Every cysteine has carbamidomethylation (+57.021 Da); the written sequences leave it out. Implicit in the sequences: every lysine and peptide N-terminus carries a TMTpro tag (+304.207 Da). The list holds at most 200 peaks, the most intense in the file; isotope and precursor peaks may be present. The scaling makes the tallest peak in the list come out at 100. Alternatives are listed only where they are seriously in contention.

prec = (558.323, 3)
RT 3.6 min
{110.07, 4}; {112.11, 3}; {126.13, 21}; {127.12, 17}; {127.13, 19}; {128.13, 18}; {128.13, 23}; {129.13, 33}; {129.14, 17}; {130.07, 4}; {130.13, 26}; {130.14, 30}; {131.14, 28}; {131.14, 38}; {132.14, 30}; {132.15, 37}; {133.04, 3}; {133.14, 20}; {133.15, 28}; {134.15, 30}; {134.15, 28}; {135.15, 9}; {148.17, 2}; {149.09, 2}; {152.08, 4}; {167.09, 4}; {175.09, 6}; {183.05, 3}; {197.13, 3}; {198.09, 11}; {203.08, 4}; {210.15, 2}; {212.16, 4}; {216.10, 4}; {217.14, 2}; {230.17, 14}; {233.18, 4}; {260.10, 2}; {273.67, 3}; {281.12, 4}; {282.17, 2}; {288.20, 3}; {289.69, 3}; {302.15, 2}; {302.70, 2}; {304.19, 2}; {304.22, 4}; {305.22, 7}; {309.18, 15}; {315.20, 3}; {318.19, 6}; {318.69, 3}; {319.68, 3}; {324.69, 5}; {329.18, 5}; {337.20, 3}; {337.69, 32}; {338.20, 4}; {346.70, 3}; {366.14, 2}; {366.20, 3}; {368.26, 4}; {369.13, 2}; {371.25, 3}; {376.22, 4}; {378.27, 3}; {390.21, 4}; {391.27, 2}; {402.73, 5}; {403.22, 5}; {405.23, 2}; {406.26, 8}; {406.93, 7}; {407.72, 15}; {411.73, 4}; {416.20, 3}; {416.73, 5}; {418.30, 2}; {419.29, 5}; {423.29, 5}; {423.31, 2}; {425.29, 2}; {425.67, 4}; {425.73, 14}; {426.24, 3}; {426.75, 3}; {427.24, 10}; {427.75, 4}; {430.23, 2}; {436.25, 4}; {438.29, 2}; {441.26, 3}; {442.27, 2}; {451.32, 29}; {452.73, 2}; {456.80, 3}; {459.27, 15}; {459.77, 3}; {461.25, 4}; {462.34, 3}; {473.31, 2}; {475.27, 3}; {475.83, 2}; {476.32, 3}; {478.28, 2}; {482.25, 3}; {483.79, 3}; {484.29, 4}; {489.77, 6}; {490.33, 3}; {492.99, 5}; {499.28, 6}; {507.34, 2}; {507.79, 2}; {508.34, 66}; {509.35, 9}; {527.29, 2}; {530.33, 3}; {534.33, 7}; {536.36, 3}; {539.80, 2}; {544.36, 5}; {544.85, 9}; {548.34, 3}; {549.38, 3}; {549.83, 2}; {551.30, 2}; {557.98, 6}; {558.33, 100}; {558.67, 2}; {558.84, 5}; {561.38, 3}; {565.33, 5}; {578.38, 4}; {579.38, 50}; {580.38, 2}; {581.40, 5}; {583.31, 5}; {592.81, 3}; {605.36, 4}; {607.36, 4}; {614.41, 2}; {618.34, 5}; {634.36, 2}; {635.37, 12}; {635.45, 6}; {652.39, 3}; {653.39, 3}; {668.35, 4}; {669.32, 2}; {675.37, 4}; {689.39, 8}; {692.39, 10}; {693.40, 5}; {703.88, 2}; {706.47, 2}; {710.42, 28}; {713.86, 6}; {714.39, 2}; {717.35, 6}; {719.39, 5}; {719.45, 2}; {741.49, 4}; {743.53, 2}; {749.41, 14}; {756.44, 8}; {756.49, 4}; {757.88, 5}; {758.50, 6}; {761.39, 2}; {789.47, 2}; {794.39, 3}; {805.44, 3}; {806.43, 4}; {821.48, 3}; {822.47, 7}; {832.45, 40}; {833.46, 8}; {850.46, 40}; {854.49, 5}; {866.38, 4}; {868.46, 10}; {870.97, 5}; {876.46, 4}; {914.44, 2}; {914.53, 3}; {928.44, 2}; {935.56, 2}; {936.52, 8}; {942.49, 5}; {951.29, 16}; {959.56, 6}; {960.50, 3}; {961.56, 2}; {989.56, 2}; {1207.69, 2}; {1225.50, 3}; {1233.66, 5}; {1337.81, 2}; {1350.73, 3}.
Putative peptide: TQTGGTIMAGK (99%)
Cleavages seen: 9 of 10; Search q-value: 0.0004; Protein match: Histone deacetylase 11 (HDAC11, Q96DB2); Position in protein: 116-126; Precursor neutral mass: 1671.947 Da
Fragment annotation:
451.32 y1
508.34 y2
579.38 y3
710.42 y4
406.26 b1
635.37 b3
692.39 b4
749.41 b5
850.46 b6
490.33 y2-H2O
618.34 b3-NH3
675.37 b4-NH3
832.45 b6-H2O
822.47 a6
198.09 TGG-H2O internal
216.10 TGG internal
260.10 MAG internal
329.18 GGTI internal
126.13 reporter
127.12 reporter
127.13 reporter
128.13 reporter
128.13 reporter
129.13 reporter
129.14 reporter
130.13 reporter
130.14 reporter
131.14 reporter
131.14 reporter
132.14 reporter
132.15 reporter
133.14 reporter
133.15 reporter
134.15 reporter
134.15 reporter
135.15 reporter
509.35 y2 isotope
580.38 y3 isotope

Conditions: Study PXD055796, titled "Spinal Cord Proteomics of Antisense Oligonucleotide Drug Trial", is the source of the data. The sample was obtained from Homo sapiens. The sample: run type: fraction series; material: spinal cord tissue; extract: high-pH reversed-phase peptide fraction; fraction: 05. Protease used: trypsin. Data were collected with HCD fragmentation on Orbitrap Astral.